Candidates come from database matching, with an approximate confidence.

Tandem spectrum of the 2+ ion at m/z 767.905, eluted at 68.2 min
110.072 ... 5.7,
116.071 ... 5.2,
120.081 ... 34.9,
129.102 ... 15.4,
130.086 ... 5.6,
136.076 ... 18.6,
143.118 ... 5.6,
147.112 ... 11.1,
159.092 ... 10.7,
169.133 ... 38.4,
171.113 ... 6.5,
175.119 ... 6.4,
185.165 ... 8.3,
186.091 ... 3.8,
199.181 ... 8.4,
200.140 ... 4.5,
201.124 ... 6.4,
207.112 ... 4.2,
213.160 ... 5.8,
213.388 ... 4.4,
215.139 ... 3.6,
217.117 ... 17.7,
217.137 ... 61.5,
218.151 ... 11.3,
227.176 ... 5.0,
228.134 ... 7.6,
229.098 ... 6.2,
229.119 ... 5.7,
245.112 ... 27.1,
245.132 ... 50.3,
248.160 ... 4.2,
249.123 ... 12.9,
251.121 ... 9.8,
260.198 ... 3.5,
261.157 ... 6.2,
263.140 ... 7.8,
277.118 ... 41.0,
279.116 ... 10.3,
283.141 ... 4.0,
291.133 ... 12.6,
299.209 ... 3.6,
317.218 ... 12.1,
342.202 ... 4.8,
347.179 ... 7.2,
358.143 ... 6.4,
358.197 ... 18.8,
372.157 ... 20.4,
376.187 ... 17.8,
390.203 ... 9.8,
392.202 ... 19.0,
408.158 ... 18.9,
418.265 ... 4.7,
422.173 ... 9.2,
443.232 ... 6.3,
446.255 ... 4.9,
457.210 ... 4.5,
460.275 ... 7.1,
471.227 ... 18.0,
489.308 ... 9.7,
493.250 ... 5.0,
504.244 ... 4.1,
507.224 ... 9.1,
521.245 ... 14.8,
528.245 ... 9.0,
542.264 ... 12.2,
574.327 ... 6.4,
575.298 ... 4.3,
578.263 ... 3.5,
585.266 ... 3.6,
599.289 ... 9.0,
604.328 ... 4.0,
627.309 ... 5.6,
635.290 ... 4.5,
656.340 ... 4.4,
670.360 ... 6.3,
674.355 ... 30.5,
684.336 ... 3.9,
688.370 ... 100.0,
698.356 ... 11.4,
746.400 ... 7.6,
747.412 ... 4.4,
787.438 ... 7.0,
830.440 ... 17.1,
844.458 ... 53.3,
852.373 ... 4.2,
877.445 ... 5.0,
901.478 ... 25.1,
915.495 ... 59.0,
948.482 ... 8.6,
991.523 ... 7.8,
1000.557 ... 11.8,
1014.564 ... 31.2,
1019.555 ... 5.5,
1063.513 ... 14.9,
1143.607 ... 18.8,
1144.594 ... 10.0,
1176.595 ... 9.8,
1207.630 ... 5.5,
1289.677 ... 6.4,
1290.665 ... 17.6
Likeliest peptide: IMFEVAGVPME(+14.02)VAK
Assignment confidence: 0.90
Molecular formula: C70H115N15O19S2 | Calculated monoisotopic mass: 1533.7935 Da | Bond coverage: 11 of 13 | From protein: Large ribosomal subunit protein uL16 (rplP, A0ABY0UQY8) | Protein positions: 103-116 | Precursor neutral mass: 1533.795 Da | Residues the ladder does not order: I1-M2, P9-M10
Fragment ions: y1 +K = 147.112, y2 +A = 218.151, y3 +V = 317.218, y4 +E(+14.02) = 460.275, y6 +PM = 688.370, y7 +V = 787.438, y8 +G = 844.458, y9 +A = 915.495, y10 +V = 1014.564, y11 +E = 1143.607, y12 +F = 1290.665, b2 +IM = 245.132, b3 +F = 392.202, b4 +E = 521.245, y1-H2O = 129.102, y1-NH3 = 130.086, y2-H2O = 200.140, y2-NH3 = 201.124, y3-H2O = 299.209, y6-H2O = 670.360, a2 = 217.137, a4 = 493.250, VA-CO internal = 143.118, VA internal = 171.113, VAG internal = 228.134, PM internal = 229.098, EV internal = 229.119, FE-CO internal = 249.123, MF-CO internal = 251.121, FE internal = 277.118, MF internal = 279.116, PME(+14.02) internal = 372.157, FEV internal = 376.187, MFE internal = 408.158, VPME(+14.02) internal = 471.227, MFEV internal = 507.224, PME(+14.02)VA internal = 542.264, immonium F = 120.081

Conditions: Taxon: Maribacter sp. MAR_2009_72. Experimental condition: strain: MAR_2009_72 (DSM 29384); material: cells; medium: HaHa_100V with 0.3 g/L casamino acids; treatment: galactose; dose: 2 g/L; time: harvest at OD600 0.25. The digest was prepared with trypsin. Fragmentation was carried out by HCD, with Q Exactive HF as the instrument.